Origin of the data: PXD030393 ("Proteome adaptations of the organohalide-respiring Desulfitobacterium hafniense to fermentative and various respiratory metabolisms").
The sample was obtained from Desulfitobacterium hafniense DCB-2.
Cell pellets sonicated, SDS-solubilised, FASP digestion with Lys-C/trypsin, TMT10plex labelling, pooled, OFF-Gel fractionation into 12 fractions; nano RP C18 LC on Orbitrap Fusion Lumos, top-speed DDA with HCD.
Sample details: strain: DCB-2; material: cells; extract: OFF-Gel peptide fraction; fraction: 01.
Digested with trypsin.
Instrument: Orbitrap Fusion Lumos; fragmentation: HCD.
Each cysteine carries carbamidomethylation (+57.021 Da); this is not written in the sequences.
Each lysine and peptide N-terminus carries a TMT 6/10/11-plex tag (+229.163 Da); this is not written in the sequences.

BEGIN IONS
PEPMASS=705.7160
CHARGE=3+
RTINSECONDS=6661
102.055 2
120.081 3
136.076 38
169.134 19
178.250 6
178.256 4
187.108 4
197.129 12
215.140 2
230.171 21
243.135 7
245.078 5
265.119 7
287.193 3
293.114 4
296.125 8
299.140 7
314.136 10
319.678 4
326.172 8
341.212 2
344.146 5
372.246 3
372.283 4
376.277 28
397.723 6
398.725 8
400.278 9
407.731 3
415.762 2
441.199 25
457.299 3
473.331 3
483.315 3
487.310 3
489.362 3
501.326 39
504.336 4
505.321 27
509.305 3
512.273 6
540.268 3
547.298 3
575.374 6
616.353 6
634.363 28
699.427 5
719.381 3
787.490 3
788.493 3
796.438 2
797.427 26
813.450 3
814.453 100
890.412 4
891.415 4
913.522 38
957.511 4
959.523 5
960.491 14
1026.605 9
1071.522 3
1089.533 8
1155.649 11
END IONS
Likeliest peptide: GLTPTDVLEYYEEK (prob. 99%)
Mass error: +3.4 ppm; Bonds covered: 12 of 13; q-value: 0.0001; Protein's organism: Desulfitobacterium hafniense; Neutral mass: 2114.126 Da
Ion assignments: 102.06: imm. E, 136.08: imm. Y, 197.13: int(LT-H2O), 215.14: int(LT), 230.17: intact tag, 243.14: int(LE), 265.12: int(EY-CO), 287.19: b1, 293.11: int(EY), 296.13: int(PTD-H2O), 314.14: int(PTD), 372.28: a2, 376.28: y1, 400.28: b2, 473.33: a3, 483.32: b3-H2O, 487.31: y2-H2O, 501.33: b3, 505.32: y2, 616.35: y3-H2O, 634.36: y3, 699.43: b5, 796.44: b6-H2O, 797.43: y4, 814.45: b6, 913.52: b7, 960.49: y5, 1026.61: b8, 1071.52: y6-H2O, 1089.53: y6, 1155.65: b9